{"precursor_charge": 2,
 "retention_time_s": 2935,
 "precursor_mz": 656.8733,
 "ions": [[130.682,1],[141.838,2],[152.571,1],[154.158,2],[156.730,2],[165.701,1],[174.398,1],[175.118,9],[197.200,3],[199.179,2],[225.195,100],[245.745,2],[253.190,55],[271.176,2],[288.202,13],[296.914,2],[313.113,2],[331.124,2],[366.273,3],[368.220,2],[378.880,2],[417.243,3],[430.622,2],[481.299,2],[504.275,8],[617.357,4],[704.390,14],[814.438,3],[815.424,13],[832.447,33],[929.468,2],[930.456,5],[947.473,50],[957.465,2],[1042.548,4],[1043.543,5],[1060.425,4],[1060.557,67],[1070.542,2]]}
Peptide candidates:
1) [Delta:H(2)C(2)]-LLIDQSLSEIR - likely
Precursor neutral mass: 1311.732 Da
What each peak is:
175.12,y1 +R
288.20,y2 +I
417.24,y3 +E
504.28,y4 +S
617.36,y5 +L
704.39,y6 +S
832.45,y7 +Q
947.47,y8 +D
1060.56,y9 +I
253.19,b2 +[Delta:H(2)C(2)]-LL
366.27,b3 +I
481.30,b4 +D
271.18,y2-NH3
814.44,y7-H2O
815.42,y7-NH3
929.47,y8-H2O
930.46,y8-NH3
1042.55,y9-H2O
225.20,a2
313.11,int(DQS-H2O)
331.12,int(DQS)
1043.54,y9-H2O 13C

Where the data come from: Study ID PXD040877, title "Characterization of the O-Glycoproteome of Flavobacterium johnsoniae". The sample was sourced from Flavobacterium johnsoniae UW101. Recorded for this sample: strain: UW101; material: soluble fraction; extract: SDS-PAGE gel bands, trypsin digest. Digestion: trypsin. For these measurements the instrument was Orbitrap Fusion Lumos.